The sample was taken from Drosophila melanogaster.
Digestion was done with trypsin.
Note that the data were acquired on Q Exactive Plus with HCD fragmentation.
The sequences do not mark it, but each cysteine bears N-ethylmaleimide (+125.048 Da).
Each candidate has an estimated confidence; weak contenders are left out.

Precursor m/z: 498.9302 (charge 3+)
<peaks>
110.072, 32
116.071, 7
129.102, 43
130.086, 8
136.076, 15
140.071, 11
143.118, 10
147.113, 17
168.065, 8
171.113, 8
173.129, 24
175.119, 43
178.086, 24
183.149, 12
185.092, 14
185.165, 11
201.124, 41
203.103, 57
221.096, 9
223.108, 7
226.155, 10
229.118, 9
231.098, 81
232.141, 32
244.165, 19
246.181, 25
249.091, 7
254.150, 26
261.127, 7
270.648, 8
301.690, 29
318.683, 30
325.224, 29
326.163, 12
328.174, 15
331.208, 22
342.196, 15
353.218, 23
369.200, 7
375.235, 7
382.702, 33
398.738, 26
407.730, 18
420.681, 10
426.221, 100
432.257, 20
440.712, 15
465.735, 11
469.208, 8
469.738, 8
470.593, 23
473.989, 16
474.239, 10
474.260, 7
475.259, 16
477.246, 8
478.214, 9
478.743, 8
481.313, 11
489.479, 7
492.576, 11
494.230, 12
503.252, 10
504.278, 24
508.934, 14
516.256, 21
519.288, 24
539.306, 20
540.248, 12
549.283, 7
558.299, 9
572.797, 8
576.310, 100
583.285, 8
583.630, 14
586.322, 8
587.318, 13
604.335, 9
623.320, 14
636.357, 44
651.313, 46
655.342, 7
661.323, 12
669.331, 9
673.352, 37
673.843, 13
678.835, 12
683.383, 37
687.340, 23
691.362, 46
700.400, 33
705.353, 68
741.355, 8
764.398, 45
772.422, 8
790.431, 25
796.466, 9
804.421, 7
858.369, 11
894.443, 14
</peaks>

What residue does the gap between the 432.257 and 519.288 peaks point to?
With a residue mass of 87.032, serine (S) matches the gap of 87.031.

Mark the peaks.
{"576.31": "y6", "705.35": "y7", "691.36": "b7", "175.12": "y1", "673.35": "b7-H2O", "232.14": "y2", "790.43": "b8", "519.29": "y5", "687.34": "y7-H2O", "331.21": "y3", "432.26": "y4", "623.32": "b13-H2O²⁺", "558.30": "y6-H2O", "604.34": "b6", "772.42": "b8-H2O", "586.32": "b6-H2O", "804.42": "y8"}

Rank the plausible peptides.
KISTSSSVEGSTVGR
Probability: 99%
Likely co-fragmented peptide: TEIM[Oxidation]ETVR, 2+, precursor 497.75. Ions: b2 231.10, y3 375.24, y4 504.28, y5 651.31, y6 764.40